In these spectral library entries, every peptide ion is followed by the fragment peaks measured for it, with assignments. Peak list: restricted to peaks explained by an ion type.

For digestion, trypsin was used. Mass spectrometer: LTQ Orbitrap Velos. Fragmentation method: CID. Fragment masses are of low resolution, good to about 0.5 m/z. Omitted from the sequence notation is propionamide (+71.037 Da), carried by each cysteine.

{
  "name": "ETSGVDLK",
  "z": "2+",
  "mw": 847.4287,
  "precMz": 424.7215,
  "data": [[213.12, 0.031, "b2-H2O"], [260.17, 0.068, "y2"], [300.14, 0.035, "b3-H2O"], [309.66, 0.058, "y6++"], [357.18, 0.235, "b4-H2O or y3-H2O"], [375.22, 1.000, "y3"], [415.50, 0.496, "prec-H2O++"], [456.19, 0.736, "b5-H2O"], [531.33, 0.071, "y5"], [589.19, 0.044, "b6"], [618.33, 0.096, "y6"], [684.36, 0.042, "b7-H2O"]]
}
ID confidence: firm, 99%

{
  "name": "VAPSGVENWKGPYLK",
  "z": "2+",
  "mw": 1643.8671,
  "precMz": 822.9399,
  "data": [[511.37, 0.010, "b6"], [520.34, 0.014, "y4"], [577.31, 0.068, "y5"], [578.44, 0.014, "y5 isotope"], [705.46, 0.016, "y6"], [729.24, 0.099, "y13-H2O++"], [738.10, 1.000, "y13++"], [773.65, 0.078, "y14++"], [940.53, 0.013, "b9"], [1005.58, 0.031, "y8"], [1006.59, 0.016, "y8 isotope"], [1068.62, 0.018, "b10"], [1069.70, 0.013, "b10 isotope"], [1125.63, 0.011, "b11"], [1134.60, 0.047, "y9"], [1135.57, 0.022, "y9 isotope"], [1498.83, 0.013, "b14"]]
}
ID confidence: firm, 99%